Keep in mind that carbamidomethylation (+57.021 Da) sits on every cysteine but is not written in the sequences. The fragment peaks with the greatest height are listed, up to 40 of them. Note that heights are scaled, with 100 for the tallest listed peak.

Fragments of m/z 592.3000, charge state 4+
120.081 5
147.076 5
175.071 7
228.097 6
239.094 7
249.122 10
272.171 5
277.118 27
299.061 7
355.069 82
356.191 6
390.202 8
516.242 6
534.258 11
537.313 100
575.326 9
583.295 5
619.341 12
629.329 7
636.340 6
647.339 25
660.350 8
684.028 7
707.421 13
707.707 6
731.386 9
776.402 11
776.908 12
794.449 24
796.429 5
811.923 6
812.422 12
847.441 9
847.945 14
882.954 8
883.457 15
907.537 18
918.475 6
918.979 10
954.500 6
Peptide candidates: {"SSAAAAAAAAAGQIHHVTQN[+0.9840]GGLYK": "moderate, 80%", "anything else": "very weak, 20%"}
Precursor neutral mass: 2365.171 Da
Fragment assignments:
ion	m/z
y5	537.313
y14++	776.908
y15++	812.422
y16++	847.945
y17++	883.457
y18++	918.979
y19++	954.500
y20+++	660.350
y21+++	684.028
y22+++	707.707
y23+++	731.386
b2	175.071
b3-H2O	228.097
b8-H2O	583.295
a2	147.076

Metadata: The sample originates from Homo sapiens. The proteins underwent trypsin digestion. Fragmented by HCD.